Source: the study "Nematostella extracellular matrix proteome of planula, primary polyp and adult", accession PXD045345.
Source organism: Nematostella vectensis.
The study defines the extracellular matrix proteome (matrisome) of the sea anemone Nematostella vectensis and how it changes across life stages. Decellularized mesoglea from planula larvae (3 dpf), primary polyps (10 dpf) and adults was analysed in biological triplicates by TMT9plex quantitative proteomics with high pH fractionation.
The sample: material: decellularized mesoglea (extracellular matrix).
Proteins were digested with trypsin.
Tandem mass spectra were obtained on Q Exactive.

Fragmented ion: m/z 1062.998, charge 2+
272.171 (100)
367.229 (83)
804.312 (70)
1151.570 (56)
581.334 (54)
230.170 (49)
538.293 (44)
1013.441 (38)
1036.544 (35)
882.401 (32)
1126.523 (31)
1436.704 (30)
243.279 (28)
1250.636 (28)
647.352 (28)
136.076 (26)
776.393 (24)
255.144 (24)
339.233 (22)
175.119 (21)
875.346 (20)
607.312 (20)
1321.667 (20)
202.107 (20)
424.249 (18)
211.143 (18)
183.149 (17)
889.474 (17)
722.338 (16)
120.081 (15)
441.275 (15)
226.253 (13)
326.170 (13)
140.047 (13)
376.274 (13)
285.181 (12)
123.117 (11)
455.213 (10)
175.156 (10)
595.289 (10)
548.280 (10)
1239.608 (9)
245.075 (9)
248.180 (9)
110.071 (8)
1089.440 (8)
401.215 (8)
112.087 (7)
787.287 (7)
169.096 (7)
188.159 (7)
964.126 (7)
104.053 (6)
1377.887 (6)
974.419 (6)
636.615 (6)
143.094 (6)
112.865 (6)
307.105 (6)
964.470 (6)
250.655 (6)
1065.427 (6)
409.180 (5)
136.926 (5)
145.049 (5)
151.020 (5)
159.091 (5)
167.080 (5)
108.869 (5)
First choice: (+229.16)-HGNC(+47.98)DAVDFLEVFEPR, probability 90%
Calculated monoisotopic mass: 2123.9785 Da | Explained intensity: 58% | Bonds covered: 15 of 15 | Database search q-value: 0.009 | Protein: CUB domain-containing protein (NEMVEDRAFT_v1g35437, A7S3E4) | Location: 56-71 | Observed mass: 2123.981 Da
Annotation: 175.12 y1 | 272.17 y2 | 401.22 y3 | 548.28 y4 | 647.35 y5 | 776.39 y6 | 889.47 y7 | 1036.54 y8 | 1151.57 y9 | 1250.64 y10 | 1321.67 y11 | 1436.70 y12 | 367.23 b1 | 424.25 b2 | 538.29 b3 | 804.31 b5 | 875.35 b6 | 974.42 b7 | 1089.44 b8 | 255.14 y2-NH3 | 787.29 b5-NH3 | 339.23 a1 | 110.07 H immonium | 112.09 R-NH3 immonium | 120.08 F immonium | 230.17 tag ion